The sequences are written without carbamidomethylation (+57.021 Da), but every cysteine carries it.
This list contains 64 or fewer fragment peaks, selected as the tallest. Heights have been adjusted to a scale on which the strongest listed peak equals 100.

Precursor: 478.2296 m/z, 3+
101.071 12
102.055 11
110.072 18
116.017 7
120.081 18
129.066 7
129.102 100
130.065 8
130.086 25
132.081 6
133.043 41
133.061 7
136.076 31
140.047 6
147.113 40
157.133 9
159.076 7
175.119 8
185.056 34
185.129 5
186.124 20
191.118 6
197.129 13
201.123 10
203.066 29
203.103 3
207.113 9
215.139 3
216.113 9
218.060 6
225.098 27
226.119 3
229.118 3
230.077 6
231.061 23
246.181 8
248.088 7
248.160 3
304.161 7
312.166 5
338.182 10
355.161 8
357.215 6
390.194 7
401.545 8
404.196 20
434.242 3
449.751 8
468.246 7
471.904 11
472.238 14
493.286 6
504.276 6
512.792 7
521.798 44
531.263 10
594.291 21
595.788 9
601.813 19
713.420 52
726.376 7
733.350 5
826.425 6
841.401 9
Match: DDCGSGKPQEIVK
ID confidence: 99%
Alternatives: none
Formula: C58H97N17O23S; Theoretical neutral mass: 1431.6664 Da; Mass error: +0.4 ppm; Intensity explained: 49%; Bonds covered: 6 of 12; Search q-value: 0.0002; Organism: Nematostella vectensis; Precursor neutral mass: 1431.667 Da; Stretches of unproven order: S5-K7, P8-I11
Peak identities: imm Q 101.07, imm E 102.06, y1-18 129.10, y1-17 130.09, imm C(cam) 133.04, y1 147.11, a2 203.07, b2 231.06, y2 246.18, int. PQE 355.16, y6(2+) 357.22, y11(3+) 401.55, int. PQEI 468.25, y9(2+) 493.29, y10-18(2+) 512.79, y10(2+) 521.80, y11(2+) 601.81, y6 713.42

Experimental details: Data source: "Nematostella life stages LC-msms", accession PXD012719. Origin (species): Nematostella vectensis. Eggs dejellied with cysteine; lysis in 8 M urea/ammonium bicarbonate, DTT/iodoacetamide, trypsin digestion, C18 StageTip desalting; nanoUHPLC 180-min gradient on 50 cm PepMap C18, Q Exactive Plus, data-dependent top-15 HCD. Digestion enzyme: trypsin. Note that fragmentation was by HCD.